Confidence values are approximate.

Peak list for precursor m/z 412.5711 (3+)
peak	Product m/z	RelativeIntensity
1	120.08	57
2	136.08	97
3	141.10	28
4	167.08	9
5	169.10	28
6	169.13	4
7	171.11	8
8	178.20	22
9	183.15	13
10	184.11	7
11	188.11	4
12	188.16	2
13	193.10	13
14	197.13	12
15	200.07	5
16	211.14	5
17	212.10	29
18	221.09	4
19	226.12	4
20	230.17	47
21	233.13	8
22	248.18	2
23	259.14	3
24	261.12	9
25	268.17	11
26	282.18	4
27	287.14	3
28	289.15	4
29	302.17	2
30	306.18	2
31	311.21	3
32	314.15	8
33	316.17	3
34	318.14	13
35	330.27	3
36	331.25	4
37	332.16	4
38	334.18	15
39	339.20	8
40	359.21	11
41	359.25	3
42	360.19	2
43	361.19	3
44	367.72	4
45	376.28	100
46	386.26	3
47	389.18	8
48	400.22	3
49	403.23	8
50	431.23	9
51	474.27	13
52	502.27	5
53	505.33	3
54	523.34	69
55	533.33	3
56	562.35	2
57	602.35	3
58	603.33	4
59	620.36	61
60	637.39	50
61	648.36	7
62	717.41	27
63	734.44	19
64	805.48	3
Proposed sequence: IGYPAPNFK(tmt) (0.99)
Modifications: a TMT 6/10/11-plex tag on K9
Monoisotopic mass: 1234.6913 Da
Precursor mass error: +0.1 ppm
Matched intensity: 82%
Observed mass: 1234.691 Da
Stretches of unproven order: I1-G2
Fragment ions: 120.08: F immonium | 136.08: Y immonium | 141.10: PA-CO internal | 169.10: PA internal | 171.11: b2 | 184.11: PN-CO internal | 193.10: GY-CO internal | 212.10: PN internal | 221.09: GY internal | 230.17: cleaved tag | 233.13: YP-CO internal | 261.12: YP internal | 306.18: a3 | 316.17: b3-H2O | 318.14: GYP internal | 332.16: YPA internal | 334.18: b3 | 359.21: y4-NH3²⁺ | 359.25: y1-NH3 | 367.72: y4²⁺ | 376.28: y1 | 389.18: GYPA internal | 403.23: a4 | 431.23: b4 | 474.27: a5 | 502.27: b5 | 505.33: y2-H2O | 523.34: y2 | 620.36: y3-NH3 | 637.39: y3 | 717.41: y4-NH3 | 734.44: y4 | 805.48: y5

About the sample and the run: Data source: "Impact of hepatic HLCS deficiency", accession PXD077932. Organism: Mus musculus. Study of how liver-specific loss of the biotin ligase Hlcs, which removes all biotin-dependent carboxylation, changes the liver proteome. Livers of 24 h fasted Hlcs floxed mice injected with eGFP (control) or iCre virus were pooled in one TMT 10-plex set and fractionated into 24 fractions. Recorded for this sample: run type: fraction series; material: liver; genotype: Hlcs floxed; time: 24 h fasted; tmt mix: eGFP-injected control and iCre-injected Hlcs liver knockout; fraction: 3. The protease here was trypsin. How were the spectra acquired? On Orbitrap Fusion Lumos, using HCD.